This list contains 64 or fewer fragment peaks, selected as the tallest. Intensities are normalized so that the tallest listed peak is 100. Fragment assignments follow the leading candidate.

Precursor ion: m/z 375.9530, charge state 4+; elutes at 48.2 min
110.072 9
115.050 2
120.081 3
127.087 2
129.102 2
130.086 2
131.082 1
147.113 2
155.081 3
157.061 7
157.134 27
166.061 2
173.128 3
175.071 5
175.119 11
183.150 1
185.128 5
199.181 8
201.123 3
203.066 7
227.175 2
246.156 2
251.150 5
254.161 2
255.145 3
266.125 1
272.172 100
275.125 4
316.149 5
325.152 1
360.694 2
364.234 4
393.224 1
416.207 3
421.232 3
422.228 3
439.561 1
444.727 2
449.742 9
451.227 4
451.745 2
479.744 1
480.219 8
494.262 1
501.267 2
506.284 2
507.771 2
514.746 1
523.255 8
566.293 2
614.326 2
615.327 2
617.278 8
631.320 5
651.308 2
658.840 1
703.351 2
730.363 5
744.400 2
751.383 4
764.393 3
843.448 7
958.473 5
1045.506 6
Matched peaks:
mz,ion
175.119,y1
272.172,y2
614.326,y5
751.383,y6
444.727,y7++
501.267,y8++
658.840,y11++
439.561,y11+++
185.128,b2
254.161,y2-H2O
255.145,y2-NH3
157.134,a2
173.128,internal LS-CO
175.071,internal SD-CO
199.181,internal LL-CO
201.123,internal LS
203.066,internal SD
227.175,internal LL
251.150,internal LH
266.125,internal HQ
275.125,internal HH
316.149,internal LSD
364.234,internal LLH
480.219,internal HQVD
110.072,imm. H
Likeliest peptide: ALSDLLHHQVDPR (prob. 0.99)
PTMs: none
Monoisotopic mass: 1499.7845 Da
Precursor error: -1.1 ppm
Bonds covered: 7 of 12
Organism: Paracoccus denitrificans
Residues the ladder does not order: A1-L2, S3-L5, Q9-D11

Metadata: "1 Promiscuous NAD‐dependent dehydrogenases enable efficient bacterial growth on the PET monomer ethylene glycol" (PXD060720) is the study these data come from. The analysed material came from Paracoccus denitrificans SD1. Recorded for this sample: material: cells. Proteolytic enzyme: trypsin. Setup: Orbitrap Exploris 480, HCD.